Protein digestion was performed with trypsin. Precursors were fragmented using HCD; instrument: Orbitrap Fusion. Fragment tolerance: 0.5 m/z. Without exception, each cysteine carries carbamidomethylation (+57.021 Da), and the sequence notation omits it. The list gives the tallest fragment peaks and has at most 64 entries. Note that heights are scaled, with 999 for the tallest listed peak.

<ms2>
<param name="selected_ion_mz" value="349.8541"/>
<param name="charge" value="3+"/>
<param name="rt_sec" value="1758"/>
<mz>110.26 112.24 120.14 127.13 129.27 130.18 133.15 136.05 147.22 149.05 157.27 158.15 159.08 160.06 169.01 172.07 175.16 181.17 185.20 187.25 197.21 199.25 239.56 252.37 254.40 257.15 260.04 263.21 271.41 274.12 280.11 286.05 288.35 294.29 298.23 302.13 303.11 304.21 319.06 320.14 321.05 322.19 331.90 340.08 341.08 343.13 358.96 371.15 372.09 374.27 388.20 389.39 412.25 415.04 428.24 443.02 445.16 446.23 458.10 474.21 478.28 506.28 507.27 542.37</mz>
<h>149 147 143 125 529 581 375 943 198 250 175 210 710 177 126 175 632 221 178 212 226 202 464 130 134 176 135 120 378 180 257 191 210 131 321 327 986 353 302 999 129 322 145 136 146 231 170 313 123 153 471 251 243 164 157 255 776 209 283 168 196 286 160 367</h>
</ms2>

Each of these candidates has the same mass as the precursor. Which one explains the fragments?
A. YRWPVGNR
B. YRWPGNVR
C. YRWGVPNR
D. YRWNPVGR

Option B. b and y ions with a match: 8 for A, 10 for B, 7 for C and 8 for D.

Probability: 0.99
What each peak is:
136.05  imm. Y
159.08  imm. W
175.16  y_1
257.15  y_2-NH3
274.12  y_2
302.13  b_4^2+ or b_2-H2O
320.14  b_2
388.20  y_3
443.02  y_7^2+
445.16  y_4
446.23  y_4 13C
478.28  a_3
506.28  b_3
542.37  y_5